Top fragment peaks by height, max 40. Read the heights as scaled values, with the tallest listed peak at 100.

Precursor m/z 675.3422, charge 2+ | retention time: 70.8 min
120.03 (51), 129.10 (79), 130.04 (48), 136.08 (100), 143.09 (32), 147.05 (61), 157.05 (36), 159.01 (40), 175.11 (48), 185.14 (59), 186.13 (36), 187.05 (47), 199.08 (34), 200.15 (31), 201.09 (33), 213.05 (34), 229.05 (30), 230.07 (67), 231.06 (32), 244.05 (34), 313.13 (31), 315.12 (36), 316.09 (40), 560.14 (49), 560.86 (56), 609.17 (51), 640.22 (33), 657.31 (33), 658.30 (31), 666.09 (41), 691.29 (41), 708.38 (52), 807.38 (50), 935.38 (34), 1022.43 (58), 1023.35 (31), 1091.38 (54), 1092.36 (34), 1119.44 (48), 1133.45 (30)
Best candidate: ETPSQVVEWFK (0.98)
Calculated monoisotopic mass: 1348.6663 Da
Mass error: +2.6 ppm
Protein's organism: Exaiptasia diaphana
Measured neutral mass: 1348.670 Da
Residues whose order the peaks leave open: E1-T2, E8-F10
Fragment assignments:
mz,ion
120.03,imm(F)
147.05,y1
159.01,imm(W)
213.05,b2-H2O
560.14,y9^2+
609.17,y4
666.09,precursor-H2O^2+
708.38,y5
807.38,y6
935.38,y7
1022.43,y8
1023.35,y8 isotope
1119.44,y9

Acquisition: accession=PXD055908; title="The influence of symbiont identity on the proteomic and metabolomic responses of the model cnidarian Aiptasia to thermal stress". Source organism: Exaiptasia diaphana. The sample: material: host tissue fraction (symbionts removed). Protease: trypsin. Instrument = Orbitrap Fusion Lumos; fragmentation = HCD. Low-resolution MS/MS; allow 0.5 m/z on fragment masses.